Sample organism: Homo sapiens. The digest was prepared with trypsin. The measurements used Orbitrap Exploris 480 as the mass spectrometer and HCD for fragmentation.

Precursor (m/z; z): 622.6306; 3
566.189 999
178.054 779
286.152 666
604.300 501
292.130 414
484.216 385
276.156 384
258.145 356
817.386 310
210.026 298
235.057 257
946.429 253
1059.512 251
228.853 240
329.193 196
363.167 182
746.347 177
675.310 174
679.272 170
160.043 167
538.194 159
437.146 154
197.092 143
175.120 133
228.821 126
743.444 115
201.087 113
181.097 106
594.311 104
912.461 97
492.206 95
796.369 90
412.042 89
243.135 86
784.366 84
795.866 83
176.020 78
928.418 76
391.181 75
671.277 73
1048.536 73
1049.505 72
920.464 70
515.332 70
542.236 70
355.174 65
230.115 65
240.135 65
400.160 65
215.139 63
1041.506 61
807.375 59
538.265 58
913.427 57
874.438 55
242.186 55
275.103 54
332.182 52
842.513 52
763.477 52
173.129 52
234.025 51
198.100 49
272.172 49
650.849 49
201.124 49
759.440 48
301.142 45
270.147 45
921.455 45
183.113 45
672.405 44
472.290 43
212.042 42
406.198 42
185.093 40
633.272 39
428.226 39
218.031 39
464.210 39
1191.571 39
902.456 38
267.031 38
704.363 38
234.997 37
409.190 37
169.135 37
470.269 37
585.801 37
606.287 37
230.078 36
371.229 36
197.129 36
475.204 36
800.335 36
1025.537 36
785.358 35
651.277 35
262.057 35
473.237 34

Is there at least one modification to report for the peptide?
Yes, as follows: trioxidation on C3.

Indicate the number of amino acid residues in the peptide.
Residue count: 15.

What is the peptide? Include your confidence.
1. REC[Trioxidation]EIKLEAAHFDEK	0.90

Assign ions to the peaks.
m/z 566.19: b4
m/z 286.15: b2
m/z 276.16: y2
m/z 258.15: y2-H2O
m/z 817.39: y7
m/z 946.43: y8
m/z 1059.51: y9
m/z 746.35: y6
m/z 675.31: y5
m/z 679.27: b5
m/z 538.19: a4
m/z 437.15: b3
m/z 594.31: y10 2+
m/z 796.37: b13 2+ isotope
m/z 795.87: b13 2+
m/z 928.42: y8-H2O
m/z 391.18: y3
m/z 1049.51: b8
m/z 400.16: internal-HFD
m/z 1041.51: y9-H2O
m/z 807.38: b6
m/z 650.85: y11 2+
m/z 1191.57: b10
m/z 371.23: internal-EIK
m/z 651.28: a5

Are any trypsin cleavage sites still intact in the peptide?
Cleavage was missed after R1 and K6, for a total of 2.